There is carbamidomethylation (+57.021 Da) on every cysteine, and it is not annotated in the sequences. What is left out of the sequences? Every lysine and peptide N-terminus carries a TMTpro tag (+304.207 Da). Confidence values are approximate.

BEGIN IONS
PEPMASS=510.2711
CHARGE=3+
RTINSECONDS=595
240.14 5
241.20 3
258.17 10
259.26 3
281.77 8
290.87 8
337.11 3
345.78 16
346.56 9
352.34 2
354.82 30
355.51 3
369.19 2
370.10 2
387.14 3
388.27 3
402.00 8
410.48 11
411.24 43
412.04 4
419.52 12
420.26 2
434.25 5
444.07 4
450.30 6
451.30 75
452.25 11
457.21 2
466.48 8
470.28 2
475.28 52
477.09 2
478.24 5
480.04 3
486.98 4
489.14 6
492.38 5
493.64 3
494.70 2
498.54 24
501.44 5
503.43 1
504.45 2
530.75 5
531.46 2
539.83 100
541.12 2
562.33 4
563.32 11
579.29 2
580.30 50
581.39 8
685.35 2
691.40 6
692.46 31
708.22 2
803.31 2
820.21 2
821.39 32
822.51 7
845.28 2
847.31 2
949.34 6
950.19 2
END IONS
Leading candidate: EEEEQEK (confidence 98%)
Molecular formula: C52[13C]14H107N11[15N]4O25 | Backbone bonds with an ion: 5 of 6 | Protein: Caldesmon 1 (Cald1, E9QA15) | Residues: 189-195 | Taxon: Mus musculus | Measured neutral mass: 1527.791 Da | Residues the ladder does not order: E1-E2
Fragment ions: y1 at 451.30, y2 at 580.30, y3^2+ at 354.82, y4^2+ at 419.52, b2 at 563.32, b3 at 692.46, b4 at 821.39, b4^2+ at 411.24, b5 at 949.34, b5^2+ at 475.28, b6^2+ at 539.83, y2-H2O at 562.33, y3-NH3 at 691.40, b5-H2O^2+ at 466.48, b6-H2O^2+ at 530.75, y1 isotope at 452.25, y2 isotope at 581.39, b4 isotope at 822.51, b5 isotope at 950.19

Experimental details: Derived from Mus musculus. Recorded for this sample: material: liver; mixed channels: liver from 8 mouse strains (129S1/SvImJ, A/J, C57BL/6J, CAST/EiJ, NOD/ShiLtJ, NZO/HlLtJ, PWK/PhJ, WSB/EiJ). The peptides result from digestion with trypsin. Instrument = Orbitrap Eclipse; fragmentation = CID. MS2 resolution: low (0.5 m/z tolerance).